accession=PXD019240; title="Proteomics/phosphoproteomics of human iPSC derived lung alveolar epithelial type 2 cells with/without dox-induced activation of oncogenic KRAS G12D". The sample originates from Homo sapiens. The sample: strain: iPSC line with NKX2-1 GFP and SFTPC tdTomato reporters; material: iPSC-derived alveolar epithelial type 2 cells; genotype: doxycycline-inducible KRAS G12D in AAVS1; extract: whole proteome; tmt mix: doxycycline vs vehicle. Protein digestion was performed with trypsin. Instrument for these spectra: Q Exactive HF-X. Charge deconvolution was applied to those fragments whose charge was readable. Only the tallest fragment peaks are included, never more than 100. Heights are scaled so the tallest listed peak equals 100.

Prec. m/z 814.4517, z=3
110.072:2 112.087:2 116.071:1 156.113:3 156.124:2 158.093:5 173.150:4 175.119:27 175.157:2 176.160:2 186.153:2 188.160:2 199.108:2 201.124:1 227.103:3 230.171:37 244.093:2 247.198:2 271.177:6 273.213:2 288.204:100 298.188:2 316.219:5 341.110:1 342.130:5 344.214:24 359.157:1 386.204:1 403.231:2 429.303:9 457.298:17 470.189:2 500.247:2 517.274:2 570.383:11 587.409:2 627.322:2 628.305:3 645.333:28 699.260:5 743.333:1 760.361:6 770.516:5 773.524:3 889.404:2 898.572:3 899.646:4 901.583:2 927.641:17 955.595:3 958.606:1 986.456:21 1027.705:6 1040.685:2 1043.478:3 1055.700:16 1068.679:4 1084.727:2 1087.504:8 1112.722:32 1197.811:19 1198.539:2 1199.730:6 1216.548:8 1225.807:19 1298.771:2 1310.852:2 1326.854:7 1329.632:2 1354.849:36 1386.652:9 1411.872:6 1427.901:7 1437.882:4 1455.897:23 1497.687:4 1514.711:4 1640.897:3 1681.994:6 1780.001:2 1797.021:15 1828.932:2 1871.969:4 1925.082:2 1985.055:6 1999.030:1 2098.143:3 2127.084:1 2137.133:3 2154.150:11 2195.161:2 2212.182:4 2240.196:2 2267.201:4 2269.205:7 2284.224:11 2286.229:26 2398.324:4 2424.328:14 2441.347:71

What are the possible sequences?
[+229.1629]-NILK[+229.1629]QGIETPEDQNDLR
Confidence: 0.99

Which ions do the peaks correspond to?
112.09 = immonium R-NH3, 158.09 = y1-NH3, 175.12 = y1, 199.11 = int TP, 227.10 = int PE, 230.17 = tag ion, 244.09 = int DQ, 271.18 = y2-NH3, 288.20 = y2, 316.22 = a1, 342.13 = int PED, 344.21 = b1, 386.20 = y3-NH3, 403.23 = y3, 429.30 = a2, 457.30 = b2, 470.19 = int PEDQ, 500.25 = y4-NH3, 517.27 = y4, 570.38 = b3, 627.32 = y5-H2O, 628.31 = y5-NH3, 645.33 = y5, 699.26 = int PEDQND, 743.33 = y6-NH3, 760.36 = y6, 889.40 = y7, 899.65 = a4, 927.64 = b4, 986.46 = y8, 1027.71 = a5, 1055.70 = b5, 1084.73 = a6, 1087.50 = y9, 1112.72 = b6, 1197.81 = a7, 1198.54 = y10-H2O, 1216.55 = y10, 1225.81 = b7, 1326.85 = a8, 1329.63 = y11, 1354.85 = b8, 1386.65 = y12, 1427.90 = a9, 1437.88 = b9-H2O, 1455.90 = b9, 1497.69 = y13-NH3, 1514.71 = y13, 1681.99 = b11, 1780.00 = b12-NH3, 1797.02 = b12, 1871.97 = y14, 1925.08 = b13, 1985.06 = y15, 2098.14 = y16, 2137.13 = b15-NH3, 2154.15 = b15, 2441.35 = precursor

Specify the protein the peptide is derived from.
Splicing factor 1 (SF1, Q15637), residues 224 to 240.

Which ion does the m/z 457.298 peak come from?
The peak at m/z 457.298 comes from b2, that is, the first 2 residues (NI), charge 1+.

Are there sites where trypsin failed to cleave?
n = 1; after K4.

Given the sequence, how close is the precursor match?
A theoretical m/z of 814.4515 puts the error at +0.2 ppm.